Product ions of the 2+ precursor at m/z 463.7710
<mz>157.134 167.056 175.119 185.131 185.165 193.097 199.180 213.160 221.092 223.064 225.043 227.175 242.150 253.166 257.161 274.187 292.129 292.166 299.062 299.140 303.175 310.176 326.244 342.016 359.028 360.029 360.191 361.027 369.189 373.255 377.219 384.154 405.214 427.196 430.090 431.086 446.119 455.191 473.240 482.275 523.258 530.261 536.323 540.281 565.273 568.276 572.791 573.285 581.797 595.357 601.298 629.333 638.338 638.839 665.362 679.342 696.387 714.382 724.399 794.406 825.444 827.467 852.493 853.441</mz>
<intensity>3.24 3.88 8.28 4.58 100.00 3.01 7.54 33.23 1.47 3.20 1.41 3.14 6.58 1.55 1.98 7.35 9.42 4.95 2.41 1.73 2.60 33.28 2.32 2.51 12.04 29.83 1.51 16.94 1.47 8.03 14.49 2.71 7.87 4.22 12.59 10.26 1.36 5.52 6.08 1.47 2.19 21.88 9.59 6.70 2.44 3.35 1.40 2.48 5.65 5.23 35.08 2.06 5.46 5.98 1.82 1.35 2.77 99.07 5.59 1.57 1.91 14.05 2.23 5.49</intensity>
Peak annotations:
m/z 157.134: int(LA-CO)
m/z 185.131: int(LA)
m/z 185.165: a2
m/z 193.097: int(GY-CO)
m/z 213.160: b2
m/z 221.092: int(GY)
m/z 242.150: int(LAG)
m/z 292.129: int(AGY)
m/z 292.166: y2-H2O
m/z 310.176: y2
m/z 326.244: b3
m/z 384.154: int(GYY)
m/z 405.214: int(LAGY)
m/z 455.191: int(AGYY)
m/z 473.240: y3
m/z 530.261: y4
m/z 601.298: y5
m/z 714.382: y6
m/z 827.467: y7
Likeliest peptide: VILAGYYK 0.99
PTMs: none
Formula: C46H71N9O11
Mass error: +0.2 ppm
Intensity explained: 62%
Backbone bonds with an ion: 6 of 7
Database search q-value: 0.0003
Protein's organism: Aquifex aeolicus
Neutral mass: 925.527 Da
Probably co-isolated: LIRPDEEYVVR, charge 3, m/z 463.59; its peaks: y1 175.119, b2 227.175, y2 274.187, y3 373.255, y4 536.323, b5 595.357, y5 665.362, b6 724.399, y6 794.406, b7 853.441

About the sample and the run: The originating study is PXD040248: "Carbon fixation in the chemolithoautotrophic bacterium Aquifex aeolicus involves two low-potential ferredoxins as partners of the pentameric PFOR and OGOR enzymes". The origin of the sample is Aquifex aeolicus. Recorded for this sample: strain: VF5; material: cells; medium: SME mineral medium with H2/CO2 and thiosulfate; time: late exponential phase; extract: soluble fraction. The proteins were cleaved with trypsin. Acquired on Q Exactive with HCD.